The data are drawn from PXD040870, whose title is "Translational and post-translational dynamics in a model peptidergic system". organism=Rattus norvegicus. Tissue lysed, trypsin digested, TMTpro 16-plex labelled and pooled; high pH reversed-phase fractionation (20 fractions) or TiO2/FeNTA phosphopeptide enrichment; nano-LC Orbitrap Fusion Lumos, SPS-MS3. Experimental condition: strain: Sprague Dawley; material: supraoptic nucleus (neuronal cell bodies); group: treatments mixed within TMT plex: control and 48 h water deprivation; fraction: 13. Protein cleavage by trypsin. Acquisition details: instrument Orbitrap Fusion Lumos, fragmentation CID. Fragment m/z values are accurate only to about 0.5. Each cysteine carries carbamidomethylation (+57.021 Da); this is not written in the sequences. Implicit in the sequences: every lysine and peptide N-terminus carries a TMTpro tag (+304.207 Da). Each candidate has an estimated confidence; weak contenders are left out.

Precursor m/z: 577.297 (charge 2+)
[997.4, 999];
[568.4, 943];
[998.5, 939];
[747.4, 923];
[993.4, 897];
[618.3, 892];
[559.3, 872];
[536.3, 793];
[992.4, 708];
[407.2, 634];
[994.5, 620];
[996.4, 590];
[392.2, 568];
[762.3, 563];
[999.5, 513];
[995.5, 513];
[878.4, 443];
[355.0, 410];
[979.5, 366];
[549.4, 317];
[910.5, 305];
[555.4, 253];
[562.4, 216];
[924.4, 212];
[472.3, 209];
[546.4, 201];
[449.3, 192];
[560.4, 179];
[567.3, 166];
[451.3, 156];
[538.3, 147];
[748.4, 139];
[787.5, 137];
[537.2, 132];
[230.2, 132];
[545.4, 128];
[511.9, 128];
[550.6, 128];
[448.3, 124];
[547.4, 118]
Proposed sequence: SPEEMTR (very high)
Calculated monoisotopic mass: 1152.5770 Da | Explained intensity: 39% | Bonds covered: 5 of 6 | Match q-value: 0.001 | Residues the ladder does not order: P2-E3
Marked peaks: 392.2 (b1), 407.2 (y3), 472.3 (b2-NH3), 536.3 (y4), 537.2 (y4 isotope), 568.4 (prec-H2O(2+)), 618.3 (b3), 747.4 (b4), 748.4 (b4 isotope), 762.3 (y6), 878.4 (b5), 979.5 (b6)